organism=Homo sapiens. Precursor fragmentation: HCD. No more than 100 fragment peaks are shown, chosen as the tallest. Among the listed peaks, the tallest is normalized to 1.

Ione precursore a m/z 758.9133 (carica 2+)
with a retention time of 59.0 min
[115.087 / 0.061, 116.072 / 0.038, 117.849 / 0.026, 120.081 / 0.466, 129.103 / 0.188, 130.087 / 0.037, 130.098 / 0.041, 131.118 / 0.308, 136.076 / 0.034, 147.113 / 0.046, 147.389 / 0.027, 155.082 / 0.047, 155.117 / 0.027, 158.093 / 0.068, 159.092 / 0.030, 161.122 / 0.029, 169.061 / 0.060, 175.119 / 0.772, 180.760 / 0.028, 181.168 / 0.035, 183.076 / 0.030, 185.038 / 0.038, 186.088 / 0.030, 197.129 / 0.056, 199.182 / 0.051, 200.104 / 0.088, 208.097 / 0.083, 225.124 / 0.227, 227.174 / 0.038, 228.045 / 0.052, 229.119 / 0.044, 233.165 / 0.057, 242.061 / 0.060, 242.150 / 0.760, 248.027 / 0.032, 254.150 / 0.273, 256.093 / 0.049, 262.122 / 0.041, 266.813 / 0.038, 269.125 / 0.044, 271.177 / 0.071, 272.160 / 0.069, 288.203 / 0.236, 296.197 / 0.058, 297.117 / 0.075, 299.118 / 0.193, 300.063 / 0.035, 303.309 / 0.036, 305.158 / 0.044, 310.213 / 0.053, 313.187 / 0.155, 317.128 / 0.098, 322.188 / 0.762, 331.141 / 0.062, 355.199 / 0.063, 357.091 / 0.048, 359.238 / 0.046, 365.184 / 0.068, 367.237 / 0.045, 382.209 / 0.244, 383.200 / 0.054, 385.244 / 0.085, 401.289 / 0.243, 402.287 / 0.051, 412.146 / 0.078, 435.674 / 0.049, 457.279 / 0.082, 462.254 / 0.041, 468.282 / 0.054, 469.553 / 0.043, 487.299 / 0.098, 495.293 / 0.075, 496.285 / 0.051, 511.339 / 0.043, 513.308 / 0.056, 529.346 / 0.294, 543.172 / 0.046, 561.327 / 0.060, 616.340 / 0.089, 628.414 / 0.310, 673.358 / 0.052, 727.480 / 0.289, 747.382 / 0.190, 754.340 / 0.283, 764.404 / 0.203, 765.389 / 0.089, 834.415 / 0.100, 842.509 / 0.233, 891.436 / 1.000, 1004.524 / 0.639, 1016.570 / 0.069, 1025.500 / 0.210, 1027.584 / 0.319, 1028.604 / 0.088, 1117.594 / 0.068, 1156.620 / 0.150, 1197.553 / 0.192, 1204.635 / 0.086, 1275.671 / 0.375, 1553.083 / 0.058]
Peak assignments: 158.09 [y1-NH3]; 175.12 [y1]; 199.18 [internal-LL-CO]; 200.10 [internal-QA]; 225.12 [b2-NH3]; 227.17 [internal-LL]; 242.15 [b2]; 254.15 [internal-ASL-H2O]; 271.18 [y2-NH3]; 272.16 [internal-ASL]; 288.20 [y2]; 313.19 [b3]; 359.24 [y3]; 382.21 [b4-H2O]; 385.24 [internal-ASLL]; 487.30 [y4]; 495.29 [b5-H2O]; 513.31 [b5]; 616.34 [y5]; 747.38 [y6]; 834.42 [y7]; 891.44 [y8]; 1004.52 [y9]; 1117.59 [y10]; 1204.64 [y11]; 1275.67 [y12]
Peptide call: IQASLLGSMEQALR
Chance of being right: 99%
Other contenders: nothing close
Modified residues: none; Formula: C64H113N19O21S; Monoisotopic mass: 1515.8079 Da; Precursor mass error: +2.7 ppm; Backbone bonds with an ion: 12 of 13; Protein match: Hexokinase-3 (HK3, P52790); Protein positions: 50-63; Observed mass: 1515.812 Da; Residues the ladder does not order: I1-Q2